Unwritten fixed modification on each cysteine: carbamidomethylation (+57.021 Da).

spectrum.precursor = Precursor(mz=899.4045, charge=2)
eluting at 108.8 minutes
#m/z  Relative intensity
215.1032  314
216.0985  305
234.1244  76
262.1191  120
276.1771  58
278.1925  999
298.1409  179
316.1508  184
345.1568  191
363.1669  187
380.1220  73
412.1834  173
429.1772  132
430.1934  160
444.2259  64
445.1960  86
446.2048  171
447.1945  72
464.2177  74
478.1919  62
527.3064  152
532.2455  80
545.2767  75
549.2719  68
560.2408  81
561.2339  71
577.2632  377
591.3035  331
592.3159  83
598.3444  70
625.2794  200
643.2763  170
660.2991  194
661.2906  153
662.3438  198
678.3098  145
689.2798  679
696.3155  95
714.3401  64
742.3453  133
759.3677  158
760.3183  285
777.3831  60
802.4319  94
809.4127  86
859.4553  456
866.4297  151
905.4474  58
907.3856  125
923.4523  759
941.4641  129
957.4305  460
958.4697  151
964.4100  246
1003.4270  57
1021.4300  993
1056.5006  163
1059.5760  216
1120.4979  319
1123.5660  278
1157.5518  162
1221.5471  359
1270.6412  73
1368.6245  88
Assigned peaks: 215.1032 is b2; 216.0985 is TN internal; 234.1244 is NF-CO internal; 262.1191 is NF internal; 278.1925 is y2; 298.1409 is b3-H2O; 316.1508 is b3; 345.1568 is TNF-H2O internal; 363.1669 is TNF internal; 412.1834 is b4-H2O; 430.1934 is b4; 445.1960 is y3; 464.2177 is TNFT internal; 549.2719 is a5; 560.2408 is b5-NH3; 577.2632 is b5; 591.3035 is y5-H3PO4; 625.2794 is y5-CH4SO; 660.2991 is b6-H2O; 661.2906 is b6-NH3; 662.3438 is y6-H3PO4; 678.3098 is b6; 689.2798 is y5; 696.3155 is y6-CH4SO; 759.3677 is b7-H2O; 760.3183 is y6; 777.3831 is b7; 809.4127 is y7-H3PO4; 866.4297 is y8-H3PO4; 907.3856 is y7; 923.4523 is y9-H3PO4; 957.4305 is y9-CH4SO; 964.4100 is y8; 1003.4270 is y9-H2O; 1021.4300 is y9; 1056.5006 is y10-CH4SO; 1120.4979 is y10; 1123.5660 is y11-H3PO4; 1157.5518 is y11-CH4SO; 1221.5471 is y11; 1270.6412 is y12-H3PO4; 1368.6245 is y12
Match: DVTNFTVGGFAPM(ox)S(ph)PR(+6)
How sure: 0.99
Formula: C69[13C]6H115N20O27PS
Calculated monoisotopic mass: 1796.7900 Da
Precursor mass error: +2.5 ppm
Protein: Transcription elongation factor SPT5 (SUPT5H, O00267)
Position in protein: 653-668
Species: Homo sapiens

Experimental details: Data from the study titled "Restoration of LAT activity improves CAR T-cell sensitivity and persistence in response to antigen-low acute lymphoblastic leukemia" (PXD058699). The sample material stems from Homo sapiens. Sample conditions: strain: Jurkat (CD22BBz CAR clone) co-incubated with NALM6; material: cells; time: 15 min co-incubation; extract: phosphopeptides (TiO2 and Fe-NTA enrichment); fraction: high pH fraction 11. Proteins were proteolysed with trypsin. Instrument: Q Exactive HF-X (fragmentation by HCD).